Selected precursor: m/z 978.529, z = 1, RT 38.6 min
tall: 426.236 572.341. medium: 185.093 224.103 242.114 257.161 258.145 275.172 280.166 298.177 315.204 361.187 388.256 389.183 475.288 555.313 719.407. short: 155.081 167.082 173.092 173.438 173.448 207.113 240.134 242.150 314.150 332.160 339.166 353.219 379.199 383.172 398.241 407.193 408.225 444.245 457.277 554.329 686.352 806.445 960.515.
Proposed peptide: ATSFPSLQK - 0.99
Formula: C44H71N11O14
Bonds covered: 6 of 8
Species: Homo sapiens
Observed mass: 977.522 Da
Marked peaks:
- 167.082: int. PS-H2O
- 173.092: b2
- 185.093: int. PS
- 242.150: int. LQ
- 257.161: y2-H2O
- 275.172: y2
- 280.166: int. PSL-H2O
- 298.177: int. PSL
- 314.150: int. SFP-H2O
- 332.160: int. SFP
- 379.199: a4
- 388.256: y3
- 389.183: b4-H2O
- 407.193: b4
- 426.236: int. PSLQ
- 457.277: y4-H2O
- 475.288: y4
- 554.329: y5-H2O
- 555.313: y5-NH3
- 572.341: y5
- 686.352: b7-H2O
- 719.407: y6
- 806.445: y7
- 960.515: precursor-H2O

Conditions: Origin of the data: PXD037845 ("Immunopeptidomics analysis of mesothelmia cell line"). The sample was sourced from Homo sapiens. A protease was not used on the sample before the peptides were measured. The data come from Orbitrap Fusion.